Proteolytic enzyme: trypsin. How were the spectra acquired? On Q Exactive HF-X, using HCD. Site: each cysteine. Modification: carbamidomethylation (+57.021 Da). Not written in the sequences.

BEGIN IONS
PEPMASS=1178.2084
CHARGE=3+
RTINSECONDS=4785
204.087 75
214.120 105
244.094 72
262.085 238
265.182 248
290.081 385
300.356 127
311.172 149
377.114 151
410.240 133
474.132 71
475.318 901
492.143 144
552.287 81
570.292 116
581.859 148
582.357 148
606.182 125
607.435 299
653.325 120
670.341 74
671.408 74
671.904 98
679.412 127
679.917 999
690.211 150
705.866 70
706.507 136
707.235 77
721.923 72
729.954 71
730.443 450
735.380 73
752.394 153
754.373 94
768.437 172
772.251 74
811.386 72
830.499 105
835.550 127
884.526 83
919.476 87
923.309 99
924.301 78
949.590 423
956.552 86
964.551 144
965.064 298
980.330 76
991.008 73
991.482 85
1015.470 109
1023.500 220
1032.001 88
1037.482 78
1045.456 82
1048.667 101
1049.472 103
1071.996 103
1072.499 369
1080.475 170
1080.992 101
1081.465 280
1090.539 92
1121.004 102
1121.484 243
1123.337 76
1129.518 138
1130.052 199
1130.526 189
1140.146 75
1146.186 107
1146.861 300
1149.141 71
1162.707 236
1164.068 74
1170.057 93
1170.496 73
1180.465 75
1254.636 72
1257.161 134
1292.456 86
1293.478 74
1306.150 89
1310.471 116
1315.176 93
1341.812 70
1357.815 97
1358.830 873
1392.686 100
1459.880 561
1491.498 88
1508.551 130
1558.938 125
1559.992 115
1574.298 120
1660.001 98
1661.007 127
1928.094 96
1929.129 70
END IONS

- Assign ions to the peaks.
  y2 +NK[Label:2H(4)]	265.182
y4 +PI	475.318
y5 +K[Label:2H(4)]	607.435
y6 +V	706.507
y7 +E	835.550
y8 +N	949.590
y9 +V	1048.667
y10 +N	1162.707
y10++	581.859
y12 +PV	1358.830
y12++	679.917
y13 +T	1459.880
y13++	730.443
y14 +V	1558.938
y15 +T	1660.001
y15++	830.499
y18 +PGN	1928.094
y18++	964.551
y24++	1306.150
b2 +CE	290.081
b3 +S	377.114
b4 +D	492.143
b5 +N	606.182
b6 +T	707.235
y12-NH3	1341.812
y12-NH3++	671.408
y13-NH3++	721.923
y24-H3PO4++	1257.161
b4-H2O	474.132
b6-NH3	690.211
b12-NH3	1292.456
a2	262.085
int. VN	214.120
int. NE	244.094
int. PVN	311.172
int. PVNV	410.240
int. PGNTVT	570.292
int. PVNVNE	653.325
y10++ 13C	582.357
y12-NH3++ 13C	671.904
y15 13C	1661.007

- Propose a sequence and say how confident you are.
  CESDNTTNGCGLES[Phospho]PGNTVTPVNVNEVK[Label:2H(4)]PINK[Label:2H(4)] [99%]

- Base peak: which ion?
  For m/z 679.917, the assignment is y12++: the last 12 residues (PVNVNEVKPINK), charge 2+.

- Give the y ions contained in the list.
  y2, y4, y5, y6, y7, y8, y9, y10, y12, y13, y14, y15, y18 and y24.